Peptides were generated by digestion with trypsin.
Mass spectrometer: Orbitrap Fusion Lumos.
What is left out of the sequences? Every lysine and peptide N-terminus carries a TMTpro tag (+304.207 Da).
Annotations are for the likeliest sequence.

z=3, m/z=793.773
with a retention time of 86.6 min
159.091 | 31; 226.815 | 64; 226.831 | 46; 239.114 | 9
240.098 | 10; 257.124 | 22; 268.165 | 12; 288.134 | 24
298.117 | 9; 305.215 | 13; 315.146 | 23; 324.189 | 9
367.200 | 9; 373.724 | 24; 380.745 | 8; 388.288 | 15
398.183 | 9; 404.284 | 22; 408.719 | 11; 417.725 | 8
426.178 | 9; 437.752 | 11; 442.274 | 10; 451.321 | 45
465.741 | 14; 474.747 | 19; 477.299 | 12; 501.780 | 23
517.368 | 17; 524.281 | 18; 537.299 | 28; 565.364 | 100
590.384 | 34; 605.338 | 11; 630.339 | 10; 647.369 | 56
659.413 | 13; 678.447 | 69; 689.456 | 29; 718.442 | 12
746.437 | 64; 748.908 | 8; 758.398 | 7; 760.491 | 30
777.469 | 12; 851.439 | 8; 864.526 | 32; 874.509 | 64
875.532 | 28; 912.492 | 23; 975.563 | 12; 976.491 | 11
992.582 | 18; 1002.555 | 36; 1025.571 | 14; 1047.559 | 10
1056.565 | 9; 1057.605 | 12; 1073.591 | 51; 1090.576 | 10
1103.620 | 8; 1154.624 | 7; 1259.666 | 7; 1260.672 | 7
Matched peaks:
* 565.364 = y2
* 678.447 = y3
* 746.437 = b4
* 647.369 = b3
* 1073.591 = b7
* 451.321 = y1
* 1002.555 = b6
* 864.526 = y4
* 159.091 = imm W
* 315.146 = WQ internal
* 404.284 = b1
* 257.124 = QQ internal
* 992.582 = y5
* 305.215 = intact tag
* 718.442 = a4
* 975.563 = y5-NH3
* 630.339 = b3-NH3
* 1056.565 = b7-NH3
* 1103.620 = y6-NH3
* 1260.672 = b8 M+1
* 1259.666 = b8
Sequences that fit:
#1 VENVQQAWQQWINK (prob. 0.99)
Mods: only the fixed ones | Formula: C96[13C]14H169N25[15N]4O29 | Calculated mass: 2378.2992 Da | Cleavages seen: 11 of 13 | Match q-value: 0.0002 | Residues whose order the peaks leave open: E2-N3